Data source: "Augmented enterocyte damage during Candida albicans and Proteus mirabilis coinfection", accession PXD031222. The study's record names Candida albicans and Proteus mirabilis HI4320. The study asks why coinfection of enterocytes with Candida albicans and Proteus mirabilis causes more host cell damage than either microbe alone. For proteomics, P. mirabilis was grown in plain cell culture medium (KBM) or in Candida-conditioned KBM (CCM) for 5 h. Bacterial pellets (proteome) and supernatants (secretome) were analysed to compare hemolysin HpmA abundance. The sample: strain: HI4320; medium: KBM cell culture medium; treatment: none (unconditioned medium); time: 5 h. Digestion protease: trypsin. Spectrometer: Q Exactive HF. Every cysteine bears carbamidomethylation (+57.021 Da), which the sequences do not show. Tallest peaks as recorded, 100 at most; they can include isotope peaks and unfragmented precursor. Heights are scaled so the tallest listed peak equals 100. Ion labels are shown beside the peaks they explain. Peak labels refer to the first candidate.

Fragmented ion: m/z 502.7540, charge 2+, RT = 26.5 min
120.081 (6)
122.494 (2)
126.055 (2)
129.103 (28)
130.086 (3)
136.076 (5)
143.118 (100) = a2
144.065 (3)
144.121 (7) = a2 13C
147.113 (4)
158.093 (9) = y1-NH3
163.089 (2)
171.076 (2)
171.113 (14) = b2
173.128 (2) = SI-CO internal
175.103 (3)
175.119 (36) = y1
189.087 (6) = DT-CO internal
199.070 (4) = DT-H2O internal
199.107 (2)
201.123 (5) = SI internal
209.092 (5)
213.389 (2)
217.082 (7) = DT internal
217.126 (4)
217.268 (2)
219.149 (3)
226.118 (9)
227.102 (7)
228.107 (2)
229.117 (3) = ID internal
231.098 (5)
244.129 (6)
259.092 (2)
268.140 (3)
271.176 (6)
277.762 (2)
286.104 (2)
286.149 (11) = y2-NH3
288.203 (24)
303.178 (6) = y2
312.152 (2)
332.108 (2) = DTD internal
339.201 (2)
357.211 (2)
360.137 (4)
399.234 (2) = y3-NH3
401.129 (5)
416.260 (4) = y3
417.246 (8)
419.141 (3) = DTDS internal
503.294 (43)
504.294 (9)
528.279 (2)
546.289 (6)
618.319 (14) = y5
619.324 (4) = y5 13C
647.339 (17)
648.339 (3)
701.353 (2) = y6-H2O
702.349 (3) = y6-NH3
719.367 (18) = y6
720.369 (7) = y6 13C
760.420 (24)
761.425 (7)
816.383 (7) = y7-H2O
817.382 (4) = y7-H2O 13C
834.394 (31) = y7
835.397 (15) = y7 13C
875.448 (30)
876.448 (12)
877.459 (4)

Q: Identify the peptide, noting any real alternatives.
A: GIDTDSIQR [0.99]
Looks chimeric with: KDLTEELR, charge 2, m/z 502.27; its peaks: b2 244.129, y2 288.203, b3 357.211, y3 417.246, y4 546.289, y5 647.339, y6 760.420, y7 875.448